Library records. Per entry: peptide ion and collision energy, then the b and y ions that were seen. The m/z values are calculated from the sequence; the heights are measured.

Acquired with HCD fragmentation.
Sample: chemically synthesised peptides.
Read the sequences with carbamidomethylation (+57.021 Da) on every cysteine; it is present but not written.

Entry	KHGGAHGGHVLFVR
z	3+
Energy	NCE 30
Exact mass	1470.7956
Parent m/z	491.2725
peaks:
175.119 <33> = y1;
266.161 <8> = b2;
294.654 <3> = b6(2+);
385.737 <10> = y6(2+);
414.248 <7> = y7(2+);
420.205 <15> = b9(2+);
421.256 <13> = y3;
442.759 <11> = y8(2+);
469.739 <10> = b10(2+);
511.288 <19> = y9(2+);
534.340 <41> = y4;
575.317 <12> = y11(2+);
588.300 <5> = b6;
603.828 <100> = y12(2+);
633.408 <31> = y5;
672.358 <75> = y13(2+);
702.343 <5> = b8;
770.467 <8> = y6;
827.489 <9> = y7;
839.402 <4> = b9;
884.510 <21> = y8;
1021.569 <4> = y9
//

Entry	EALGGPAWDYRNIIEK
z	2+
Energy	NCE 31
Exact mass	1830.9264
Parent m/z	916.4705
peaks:
147.113 <55> = y1;
201.087 <76> = b2;
276.155 <78> = y2;
314.171 <12> = b3;
371.193 <9> = b4;
389.239 <51> = y3;
428.214 <9> = b5;
596.304 <8> = b7;
665.812 <27> = b12(2+);
702.867 <60> = y11(2+);
722.354 <30> = b13(2+);
731.378 <65> = y12(2+);
759.889 <99> = y13(2+);
816.431 <72> = y14(2+);
851.949 <23> = y15(2+);
935.531 <100> = y7;
1050.558 <48> = y8;
1236.637 <37> = y9;
1307.674 <7> = y10;
1330.617 <8> = b12;
1404.727 <45> = y11;
1443.702 <27> = b13;
1461.749 <21> = y12;
1518.770 <33> = y13;
1556.786 <33> = b14;
1685.828 <8> = b15
//

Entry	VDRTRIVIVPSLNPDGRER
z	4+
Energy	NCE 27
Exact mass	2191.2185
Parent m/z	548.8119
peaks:
175.119 <10> = y1;
259.146 <100> = y4(2+);
314.680 <7> = b5(2+);
365.186 <12> = y6(2+);
371.222 <2> = b6(2+);
380.863 <3> = y10(3+);
420.756 <2> = b7(2+);
422.207 <3> = y7(2+);
477.298 <2> = b8(2+);
478.749 <1> = y8(2+);
517.284 <2> = y4;
526.832 <10> = b9(2+);
570.791 <25> = y10(2+);
608.015 <1> = y16(3+);
618.875 <13> = b11(2+);
620.326 <5> = y11(2+);
630.362 <2> = b17(3+);
673.376 <11> = b18(3+);
676.868 <3> = y12(2+);
726.402 <2> = y13(2+);
729.364 <3> = y6;
732.438 <12> = b13(2+);
782.944 <3> = y14(2+);
838.478 <41> = b15(2+)
//

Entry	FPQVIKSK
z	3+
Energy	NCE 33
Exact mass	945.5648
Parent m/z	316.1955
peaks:
147.113 <42> = y1;
234.145 <100> = y2;
238.166 <2> = y4(2+);
245.128 <7> = b2;
351.729 <2> = y6(2+);
362.240 <79> = y3;
373.187 <10> = b3;
400.255 <10> = y7(2+);
472.255 <4> = b4;
475.324 <48> = y4;
574.392 <36> = y5;
702.451 <25> = y6
//

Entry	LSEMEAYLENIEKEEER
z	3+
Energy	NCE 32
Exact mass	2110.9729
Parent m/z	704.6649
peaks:
175.119 <29> = y1;
201.123 <64> = b2;
304.162 <53> = y2;
330.166 <41> = b3;
345.674 <5> = y5(2+);
433.204 <22> = y3;
523.759 <26> = y8(2+);
562.247 <35> = y4;
588.281 <40> = y9(2+);
644.823 <66> = y10(2+);
690.342 <53> = y5;
726.354 <84> = y11(2+);
761.873 <100> = y12(2+);
819.384 <71> = y6;
824.349 <5> = b7;
826.394 <92> = y13(2+);
891.914 <74> = y14(2+);
932.468 <34> = y7;
956.436 <43> = y15(2+);
999.952 <69> = y16(2+);
1046.511 <73> = y8;
1175.554 <92> = y9;
1180.519 <3> = b10;
1288.638 <60> = y10;
1451.701 <31> = y11;
1522.738 <14> = y12;
1651.781 <4> = y13
//

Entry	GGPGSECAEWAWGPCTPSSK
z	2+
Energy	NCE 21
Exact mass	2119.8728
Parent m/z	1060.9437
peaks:
234.145 <5> = y2;
356.156 <4> = b5;
418.230 <46> = y4;
485.199 <6> = b6;
519.277 <6> = y5;
645.230 <4> = b7;
716.267 <12> = b8;
776.361 <34> = y7;
833.382 <100> = y8;
845.309 <21> = b9;
1003.922 <34> = y18(2+);
1019.461 <52> = y9;
1031.389 <23> = b10;
1032.433 <11> = y19(2+);
1090.499 <40> = y10;
1102.426 <36> = b11;
1276.578 <24> = y11;
1288.505 <55> = b12;
1345.527 <21> = b13;
1405.620 <9> = y12;
1476.658 <7> = y13;
1636.688 <8> = y14;
1703.658 <24> = b16
//

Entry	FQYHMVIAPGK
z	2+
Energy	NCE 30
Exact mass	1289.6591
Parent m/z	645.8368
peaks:
147.113 <24> = y1;
204.134 <14> = y2;
276.134 <36> = b2;
301.187 <100> = y3;
372.224 <25> = y4;
426.742 <12> = y8(2+);
439.198 <5> = b3;
460.228 <1> = b7(2+);
485.308 <8> = y5;
508.273 <17> = y9(2+);
572.303 <3> = y10(2+);
576.257 <11> = b4;
584.377 <8> = y6;
707.297 <22> = b5;
715.417 <19> = y7;
806.365 <28> = b6;
852.476 <20> = y8;
919.449 <23> = b7;
990.487 <35> = b8;
1015.539 <26> = y9;
1144.561 <3> = b10
//

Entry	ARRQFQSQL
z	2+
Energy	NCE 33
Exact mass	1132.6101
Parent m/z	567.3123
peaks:
132.102 <20> = y1;
228.146 <12> = b2;
256.656 <10> = b4(2+);
260.160 <24> = y2;
330.190 <26> = b5(2+);
347.193 <25> = y3;
384.247 <20> = b3;
394.220 <44> = b6(2+);
437.736 <76> = b7(2+);
475.251 <10> = y4;
501.765 <100> = b8(2+);
512.305 <9> = b4;
531.794 <11> = y8(2+);
622.320 <5> = y5;
659.374 <16> = b5;
787.432 <5> = b6;
874.464 <4> = b7;
906.479 <28> = y7
//

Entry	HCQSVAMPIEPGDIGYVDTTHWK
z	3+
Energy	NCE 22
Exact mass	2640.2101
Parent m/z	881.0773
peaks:
147.113 <2> = y1;
298.097 <4> = b2;
333.192 <4> = y2;
342.150 <2> = b6(2+);
407.670 <4> = b7(2+);
456.197 <22> = b8(2+);
512.739 <7> = b9(2+);
525.256 <1> = y8(2+);
553.767 <4> = y9(2+);
577.260 <6> = b10(2+);
610.309 <6> = y10(2+);
612.256 <6> = b5;
667.822 <2> = y11(2+);
672.346 <3> = y5;
683.293 <15> = b6;
711.811 <3> = b13(2+);
744.859 <100> = y13(2+);
768.353 <5> = b14(2+);
787.373 <9> = y6;
796.863 <3> = b15(2+);
809.381 <10> = y14(2+);
814.333 <64> = b7;
878.395 <2> = b16(2+);
886.442 <8> = y7;
914.449 <23> = y16(2+);
979.969 <4> = y17(2+);
1015.488 <4> = y18(2+);
1024.470 <13> = b9;
1106.526 <25> = y9;
1108.538 <2> = y20(2+);
1153.513 <45> = b10;
1219.611 <5> = y10;
1391.659 <3> = y12;
1422.614 <3> = b13;
1488.712 <27> = y13;
1617.754 <3> = y14
//

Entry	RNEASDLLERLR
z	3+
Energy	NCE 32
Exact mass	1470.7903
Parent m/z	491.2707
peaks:
175.119 <17> = y1;
222.656 <10> = y3(2+);
236.119 <1> = b4(2+);
271.151 <2> = b2;
279.635 <1> = b5(2+);
287.177 <1> = y4(2+);
288.203 <4> = y2;
337.149 <1> = b6(2+);
343.719 <3> = y5(2+);
393.691 <1> = b7(2+);
400.194 <9> = b3;
400.261 <100> = y6(2+);
444.304 <2> = y3;
457.775 <1> = y7(2+);
471.231 <4> = b4;
501.291 <3> = y8(2+);
536.809 <9> = y9(2+);
558.263 <4> = b5;
573.347 <5> = y4;
592.805 <14> = b10(2+);
601.330 <9> = y10(2+);
649.347 <5> = b11(2+);
658.352 <21> = y11(2+);
673.290 <79> = b6;
686.431 <3> = y5;
786.374 <14> = b7;
799.515 <1> = y6;
899.458 <2> = b8;
1028.501 <2> = b9
//

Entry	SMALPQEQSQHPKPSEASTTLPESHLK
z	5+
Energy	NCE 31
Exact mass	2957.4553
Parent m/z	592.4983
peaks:
147.113 <4> = y1;
219.080 <39> = b2;
260.197 <3> = y2;
290.117 <57> = b3;
355.695 <51> = y6(2+);
397.256 <3> = y3;
403.201 <7> = b4;
412.237 <4> = y7(2+);
484.288 <9> = y4;
500.254 <1> = b5;
613.330 <6> = y5;
628.312 <1> = b6;
710.383 <100> = y6;
748.883 <1> = y14(2+);
757.355 <4> = b7;
820.410 <2> = y22(3+);
823.467 <8> = y7;
823.901 <1> = b15(2+);
852.761 <7> = y23(3+);
861.457 <2> = y16(2+);
900.429 <2> = b25(3+);
923.941 <3> = b17(2+);
924.515 <6> = y8;
1025.563 <2> = y9;
1112.595 <1> = y10;
1496.759 <1> = y14
//

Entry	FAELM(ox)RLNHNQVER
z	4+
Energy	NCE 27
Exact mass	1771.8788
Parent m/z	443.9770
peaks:
175.119 <6> = y1;
219.113 <12> = b2;
266.148 <1> = y4(2+);
304.162 <4> = y2;
323.169 <1> = y5(2+);
348.155 <1> = b3;
376.859 <1> = b9(3+);
389.211 <1> = y9(3+);
391.699 <6> = y6(2+);
403.230 <10> = y3;
414.873 <1> = b10(3+);
438.223 <4> = y10(3+);
448.720 <2> = y7(2+);
457.559 <1> = b11(3+);
475.918 <13> = y11(3+);
505.262 <1> = y8(2+);
518.932 <54> = y12(3+);
531.289 <14> = y4;
542.611 <100> = y13(3+);
564.785 <1> = b9(2+);
583.313 <2> = y9(2+);
621.806 <1> = b10(2+);
645.331 <13> = y5;
656.831 <6> = y10(2+);
685.835 <1> = b11(2+);
713.373 <10> = y11(2+);
777.894 <2> = y12(2+);
782.390 <2> = y6;
896.433 <1> = y7;
991.503 <1> = b8
//

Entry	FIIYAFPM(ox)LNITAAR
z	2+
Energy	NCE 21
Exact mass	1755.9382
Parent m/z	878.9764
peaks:
175.119 <7> = y1;
261.160 <15> = b2;
374.244 <14> = b3;
418.241 <7> = y4;
501.774 <13> = y9(2+);
608.344 <24> = b5;
692.358 <12> = y12(2+);
748.900 <13> = y13(2+);
755.413 <31> = b6;
1002.540 <100> = y9;
1149.609 <36> = y10;
1220.646 <21> = y11;
1383.709 <11> = y12
//

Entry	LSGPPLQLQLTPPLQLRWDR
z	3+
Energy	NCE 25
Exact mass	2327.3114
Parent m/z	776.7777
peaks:
175.119 <10> = y1;
201.123 <13> = b2;
258.145 <3> = b3;
355.198 <5> = b4;
373.209 <1> = y5(2+);
437.238 <1> = y6(2+);
452.250 <5> = b5;
542.307 <2> = y8(2+);
565.334 <8> = b6;
590.833 <55> = y9(2+);
641.357 <32> = y10(2+);
693.393 <12> = b7;
697.899 <27> = y11(2+);
761.928 <57> = y12(2+);
806.477 <6> = b8;
818.470 <78> = y13(2+);
882.499 <51> = y14(2+);
934.536 <3> = b9;
939.041 <16> = y15(2+);
987.568 <100> = y16(2+);
1036.094 <17> = y17(2+);
1047.620 <3> = b10;
1064.605 <51> = y18(2+);
1077.607 <1> = b19(2+);
1108.121 <42> = y19(2+);
1148.667 <3> = b11;
1180.659 <1> = y9
//